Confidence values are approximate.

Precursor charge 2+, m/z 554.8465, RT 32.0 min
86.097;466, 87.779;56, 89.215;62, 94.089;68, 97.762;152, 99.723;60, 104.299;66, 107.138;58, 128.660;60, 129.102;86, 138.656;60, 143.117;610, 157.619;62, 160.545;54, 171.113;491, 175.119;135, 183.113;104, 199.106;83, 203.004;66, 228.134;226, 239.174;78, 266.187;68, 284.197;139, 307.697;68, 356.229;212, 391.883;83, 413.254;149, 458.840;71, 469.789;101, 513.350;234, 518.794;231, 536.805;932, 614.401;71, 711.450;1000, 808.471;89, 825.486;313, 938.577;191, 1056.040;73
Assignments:
imm(L/I) 86.097
a2 143.117
b2 171.113
y1 175.119
PT internal 199.106
LN internal 228.134
b3-H2O 266.187
b3 284.197
y6²⁺ 356.229
y7²⁺ 413.254
y8²⁺ 469.789
y4 513.350
y5 614.401
y6 711.450
y7-NH3 808.471
y7 825.486
y8 938.577
Match: AVLNPTPIKR
Reliability: secure
Other possibilities: none close
Precursor error: +1.8 ppm
Share of listed intensity explained: 64%
Bonds covered: 6 of 9
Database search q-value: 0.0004
Protein: Rho-related GTP-binding protein RhoG (RHOG, P84095)
Position in protein: 175-184
Taxon: Homo sapiens

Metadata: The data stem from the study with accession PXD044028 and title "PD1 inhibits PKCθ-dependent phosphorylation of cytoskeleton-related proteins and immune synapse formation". The biological material was derived from Homo sapiens. Experimental condition: material: primary CD4 T cells; extract: anti-PKCθ immunoprecipitation. The peptides come from proteins digested with trypsin.